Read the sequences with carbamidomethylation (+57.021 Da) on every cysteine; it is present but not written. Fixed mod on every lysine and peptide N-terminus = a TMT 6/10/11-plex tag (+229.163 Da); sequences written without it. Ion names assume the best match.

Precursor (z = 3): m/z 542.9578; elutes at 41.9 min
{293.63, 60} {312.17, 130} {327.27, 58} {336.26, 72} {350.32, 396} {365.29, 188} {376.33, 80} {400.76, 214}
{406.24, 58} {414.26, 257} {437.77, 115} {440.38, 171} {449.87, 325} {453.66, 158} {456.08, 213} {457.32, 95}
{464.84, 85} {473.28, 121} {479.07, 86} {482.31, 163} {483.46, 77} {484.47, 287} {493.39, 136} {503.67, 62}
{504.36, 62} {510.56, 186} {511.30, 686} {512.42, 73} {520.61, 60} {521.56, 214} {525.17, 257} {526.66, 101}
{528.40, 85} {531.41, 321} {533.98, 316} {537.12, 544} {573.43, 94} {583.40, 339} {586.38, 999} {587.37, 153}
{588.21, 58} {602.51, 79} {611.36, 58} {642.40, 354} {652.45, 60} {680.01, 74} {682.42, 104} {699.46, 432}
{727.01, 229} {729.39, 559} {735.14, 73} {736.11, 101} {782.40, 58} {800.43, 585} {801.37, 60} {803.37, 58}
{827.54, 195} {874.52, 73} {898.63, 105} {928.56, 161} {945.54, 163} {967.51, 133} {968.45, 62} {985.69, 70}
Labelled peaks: 312.17 (y2+), 440.38 (y3+), 511.30 (y4+), 642.40 (y5+), 729.39 (y6+), 365.29 (y6++), 800.43 (y7+), 400.76 (y7++), 928.56 (y8+), 464.84 (y8++), 521.56 (y9++), 586.38 (b3+), 699.46 (b4+), 827.54 (b5+), 898.63 (b6+), 449.87 (b6++), 985.69 (b7+), 727.01 (b11++), 782.40 (y7-H2O+), 682.42 (b4-NH3+), 484.47 (b7-H2O++), 493.39 (b7++ or y4-H2O+), 537.12 (p-H2O+++), 587.37 (b3+ iso1), 801.37 (y7+ iso1)
Suggested sequence: VQELQASMAQHR
ID confidence: 0.99
Chemical formula: C65[13C]4H116N21[15N]O21S | Share of listed intensity explained: 59% | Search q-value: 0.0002 | From protein: Pleckstrin homology-like domain family B member 3 (PHLDB3, Q6NSJ2) | Protein positions: 264-275 | Species: Homo sapiens | Observed mass: 1625.852 Da

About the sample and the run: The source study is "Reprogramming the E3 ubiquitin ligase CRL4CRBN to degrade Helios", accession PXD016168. The biological source of the sample is Homo sapiens. Experimental condition: run type: fraction series; strain: Jurkat; material: cells; health: T-cell acute lymphoblastic leukemia cell line; time: 4 hours; tmt channels: vehicle (DMSO) x3, ALV1 1 µM, ALV2 1 µM; fraction: 15. For digestion, trypsin was used. Fragmentation was carried out by CID, with Orbitrap Fusion Lumos as the instrument. Fragment m/z values are accurate only to about 0.5.